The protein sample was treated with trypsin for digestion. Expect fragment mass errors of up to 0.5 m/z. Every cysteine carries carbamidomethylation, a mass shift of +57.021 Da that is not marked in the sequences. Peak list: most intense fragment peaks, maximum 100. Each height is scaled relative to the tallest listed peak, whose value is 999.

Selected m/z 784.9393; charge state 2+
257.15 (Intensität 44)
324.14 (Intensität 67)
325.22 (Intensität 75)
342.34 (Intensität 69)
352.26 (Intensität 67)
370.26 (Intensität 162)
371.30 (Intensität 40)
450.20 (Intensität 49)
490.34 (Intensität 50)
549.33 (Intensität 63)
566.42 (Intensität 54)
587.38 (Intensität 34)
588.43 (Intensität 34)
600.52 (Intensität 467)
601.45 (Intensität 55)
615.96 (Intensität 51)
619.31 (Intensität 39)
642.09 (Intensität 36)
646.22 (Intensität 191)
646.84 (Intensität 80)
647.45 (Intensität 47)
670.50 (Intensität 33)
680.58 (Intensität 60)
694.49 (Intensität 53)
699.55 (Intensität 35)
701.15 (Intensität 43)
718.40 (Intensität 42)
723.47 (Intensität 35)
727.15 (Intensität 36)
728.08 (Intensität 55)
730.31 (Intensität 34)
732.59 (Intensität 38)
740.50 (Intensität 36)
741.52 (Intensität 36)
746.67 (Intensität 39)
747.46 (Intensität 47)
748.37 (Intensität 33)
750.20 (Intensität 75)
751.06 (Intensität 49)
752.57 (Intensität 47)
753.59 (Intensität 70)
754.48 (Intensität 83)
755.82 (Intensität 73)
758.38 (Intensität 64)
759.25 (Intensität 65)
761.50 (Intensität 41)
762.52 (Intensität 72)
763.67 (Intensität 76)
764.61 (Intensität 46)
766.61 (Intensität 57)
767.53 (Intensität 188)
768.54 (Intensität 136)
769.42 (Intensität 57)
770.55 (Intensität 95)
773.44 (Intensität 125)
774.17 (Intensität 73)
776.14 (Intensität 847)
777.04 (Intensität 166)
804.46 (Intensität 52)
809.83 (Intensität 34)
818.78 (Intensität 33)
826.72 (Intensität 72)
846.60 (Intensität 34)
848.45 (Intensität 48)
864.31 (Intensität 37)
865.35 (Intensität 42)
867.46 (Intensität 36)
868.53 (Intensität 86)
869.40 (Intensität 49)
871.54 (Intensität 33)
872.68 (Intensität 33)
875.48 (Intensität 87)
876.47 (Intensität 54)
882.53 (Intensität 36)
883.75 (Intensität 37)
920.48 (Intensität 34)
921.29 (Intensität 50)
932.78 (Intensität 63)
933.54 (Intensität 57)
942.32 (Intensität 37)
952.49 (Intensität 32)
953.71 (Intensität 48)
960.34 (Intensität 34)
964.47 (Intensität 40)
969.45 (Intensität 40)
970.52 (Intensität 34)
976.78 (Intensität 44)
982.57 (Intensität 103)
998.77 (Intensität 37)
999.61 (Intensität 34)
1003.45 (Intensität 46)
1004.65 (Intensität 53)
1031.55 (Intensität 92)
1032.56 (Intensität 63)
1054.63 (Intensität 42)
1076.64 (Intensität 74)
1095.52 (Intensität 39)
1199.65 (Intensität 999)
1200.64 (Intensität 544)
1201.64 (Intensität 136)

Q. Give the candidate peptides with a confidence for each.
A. QAGIPAGVLNVVTSSR, 90%

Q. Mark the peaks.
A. 549.33 = y5+ | 762.52 = y7+ | 875.48 = y8+ | 1031.55 = y10+ | 1199.65 = y12+ | 600.52 = y12++ | 257.15 = b3+ | 370.26 = b4+ | 352.26 = b4-H2O+ | 776.14 = p-H2O++ | 371.30 = b4+ isotope | 876.47 = y8+ isotope | 1032.56 = y10+ isotope | 1200.64 = y12+ isotope

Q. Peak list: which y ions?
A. y5, y7, y8, y10 and y12.

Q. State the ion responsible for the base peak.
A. m/z 1199.65 is identified as y12+, representing the last 12 residues (PAGVLNVVTSSR), charge 1+.

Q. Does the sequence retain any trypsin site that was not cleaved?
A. None were missed.

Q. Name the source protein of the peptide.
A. Succinate-semialdehyde dehydrogenase, mitochondrial (CGI_10008392, K1PV02), residues 232 to 247 (shared; other genes: 3).